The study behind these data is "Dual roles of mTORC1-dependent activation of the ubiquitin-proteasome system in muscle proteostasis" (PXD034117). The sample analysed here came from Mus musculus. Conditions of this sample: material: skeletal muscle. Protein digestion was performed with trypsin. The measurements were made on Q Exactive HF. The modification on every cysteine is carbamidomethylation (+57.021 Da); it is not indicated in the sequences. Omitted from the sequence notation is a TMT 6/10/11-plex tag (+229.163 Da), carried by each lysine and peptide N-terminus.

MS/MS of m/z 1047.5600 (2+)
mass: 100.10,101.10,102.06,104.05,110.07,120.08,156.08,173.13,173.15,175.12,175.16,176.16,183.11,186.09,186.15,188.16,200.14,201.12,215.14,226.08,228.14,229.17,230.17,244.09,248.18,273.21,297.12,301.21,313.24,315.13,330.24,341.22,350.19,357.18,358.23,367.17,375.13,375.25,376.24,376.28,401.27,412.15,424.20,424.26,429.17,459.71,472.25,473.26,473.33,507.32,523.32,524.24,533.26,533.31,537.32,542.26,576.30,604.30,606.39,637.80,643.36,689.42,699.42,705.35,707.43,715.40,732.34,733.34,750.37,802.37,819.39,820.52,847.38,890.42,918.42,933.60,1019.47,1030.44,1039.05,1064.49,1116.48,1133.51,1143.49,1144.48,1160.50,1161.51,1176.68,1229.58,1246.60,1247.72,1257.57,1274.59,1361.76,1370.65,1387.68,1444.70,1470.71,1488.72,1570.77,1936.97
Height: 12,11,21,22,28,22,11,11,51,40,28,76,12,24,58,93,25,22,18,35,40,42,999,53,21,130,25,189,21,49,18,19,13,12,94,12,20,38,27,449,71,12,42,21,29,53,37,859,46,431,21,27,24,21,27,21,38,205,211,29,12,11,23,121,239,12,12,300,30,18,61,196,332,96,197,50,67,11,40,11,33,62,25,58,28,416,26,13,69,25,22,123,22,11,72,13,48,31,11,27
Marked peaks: 376.28: y1, 507.32: y2, 606.39: y3, 707.43: y4, 820.52: y5, 933.60: y6, 1176.68: y8, 1247.72: y9, 1361.76: y10, 301.21: b1, 358.23: b2, 473.26: b3, 604.30: b4, 733.34: b5, 847.38: b6, 918.42: b7, 1161.51: b9, 1274.59: b10, 1387.68: b11, 1488.72: b12, 689.42: y4-H2O, 1030.44: b8-NH3, 1143.49: b9-H2O, 1144.48: b9-NH3, 1257.57: b10-NH3, 1370.65: b11-NH3, 1470.71: b12-H2O, 1570.77: b13-NH3, 273.21: a1, 330.24: a2, 576.30: a4, 705.35: a5, 819.39: a6, 890.42: a7, 1133.51: a9, 1246.60: a10, 1039.05: p-NH3++, 173.13: int TV-CO, 183.11: int TV-H2O, 186.09: int NA, 200.14: int NI-CO, 201.12: int TV, 215.14: int LT, 226.08: int EN-H2O, 228.14: int NI, 244.09: int EN, 297.12: int ENA-H2O, 315.13: int ENA, 341.22: int NIL, 357.18: int ENI, 375.13: int MEN, 429.17: int NAEN, 102.06: immonium E, 104.05: immonium M, 230.17: intact tag
Top hit: AGDMENAENILTVMK - confident
PTMs: only the fixed ones | Formula: C83[13C]8H154N20[15N]2O29S2 | Error: +7.3 ppm | Cleavages seen: 13 of 14 | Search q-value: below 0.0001 | From protein: Leucine-rich PPR motif-containing protein, mitochondrial (Lrpprc, Q6PB66) | Protein positions: 244-258 | Measured neutral mass: 2093.105 Da | Residues whose order the peaks leave open: E8-N9